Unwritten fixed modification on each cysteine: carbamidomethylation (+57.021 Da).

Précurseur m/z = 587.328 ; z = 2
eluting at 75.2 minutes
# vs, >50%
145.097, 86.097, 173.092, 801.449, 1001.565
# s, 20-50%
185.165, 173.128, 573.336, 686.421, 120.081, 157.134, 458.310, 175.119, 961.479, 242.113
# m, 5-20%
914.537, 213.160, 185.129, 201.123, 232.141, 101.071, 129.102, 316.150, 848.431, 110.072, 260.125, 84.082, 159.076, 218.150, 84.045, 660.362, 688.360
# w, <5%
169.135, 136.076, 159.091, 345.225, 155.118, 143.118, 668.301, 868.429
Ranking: {"TASLDLDLIGR": "99%"}
Modified residues: none
Formula: C50H88N14O18
Theoretical neutral mass: 1172.6401 Da
Observed mass: 1172.641 Da
Residues whose order the peaks leave open: T1-A2
Explained peaks: 86.097 = immonium L/I, 145.097 = a2, 159.076 = int AS, 173.092 = b2, 173.128 = int SL-CO, 175.119 = y1, 201.123 = int SL, 232.141 = y2, 242.113 = b3-H2O, 260.125 = b3, 316.150 = int SLD, 345.225 = y3, 458.310 = y4, 573.336 = y5, 686.421 = y6, 801.449 = y7, 914.537 = y8, 1001.565 = y9

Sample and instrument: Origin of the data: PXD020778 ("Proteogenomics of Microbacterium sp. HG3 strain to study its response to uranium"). Biological source: Microbacterium sp. Sample details: strain: HG3. For digestion, trypsin was used. Run on Q Exactive HF.